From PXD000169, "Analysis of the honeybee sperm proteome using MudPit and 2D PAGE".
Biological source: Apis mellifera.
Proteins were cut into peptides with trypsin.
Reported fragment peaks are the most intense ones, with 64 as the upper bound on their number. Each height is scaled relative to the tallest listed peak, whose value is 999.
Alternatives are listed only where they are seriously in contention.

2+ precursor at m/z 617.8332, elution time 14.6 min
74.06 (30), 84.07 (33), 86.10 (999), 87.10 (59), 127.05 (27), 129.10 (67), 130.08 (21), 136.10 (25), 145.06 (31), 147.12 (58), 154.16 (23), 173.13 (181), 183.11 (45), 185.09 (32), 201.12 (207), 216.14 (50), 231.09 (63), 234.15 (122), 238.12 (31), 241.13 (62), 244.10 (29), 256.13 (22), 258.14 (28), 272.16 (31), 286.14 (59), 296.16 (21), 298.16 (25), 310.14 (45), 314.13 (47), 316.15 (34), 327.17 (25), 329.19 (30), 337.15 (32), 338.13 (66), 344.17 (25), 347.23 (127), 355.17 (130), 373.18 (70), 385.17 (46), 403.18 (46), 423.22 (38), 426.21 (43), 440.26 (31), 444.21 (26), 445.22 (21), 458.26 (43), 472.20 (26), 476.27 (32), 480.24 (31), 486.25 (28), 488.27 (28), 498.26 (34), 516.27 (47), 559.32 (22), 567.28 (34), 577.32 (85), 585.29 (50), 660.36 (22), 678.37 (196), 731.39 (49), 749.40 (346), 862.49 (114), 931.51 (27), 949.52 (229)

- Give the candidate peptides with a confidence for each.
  {"GDISLATTEISK": 0.99}

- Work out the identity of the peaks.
  74.06 is imm. T, 86.10 is imm. L/I, 129.10 is y(1)-H2O, 130.08 is y(1)-NH3, 145.06 is a(2), 147.12 is y(1), 173.13 is internal IS-CO, 183.11 is internal IS-H2O, 201.12 is internal IS, 216.14 is y(2)-H2O, 234.15 is y(2), 258.14 is a(3), 272.16 is internal SLA, 286.14 is b(3), 316.15 is internal DIS, 347.23 is y(3), 355.17 is b(4)-H2O, 373.18 is b(4), 403.18 is internal ATTE, 423.22 is y(8)-NH3++, 445.22 is internal TTEI, 458.26 is y(4)-H2O, 476.27 is y(4), 486.25 is b(5), 577.32 is y(5), 660.36 is y(6)-H2O, 678.37 is y(6), 731.39 is y(7)-H2O, 749.40 is y(7), 862.49 is y(8), 931.51 is y(9)-H2O, 949.52 is y(9)

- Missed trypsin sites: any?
  None.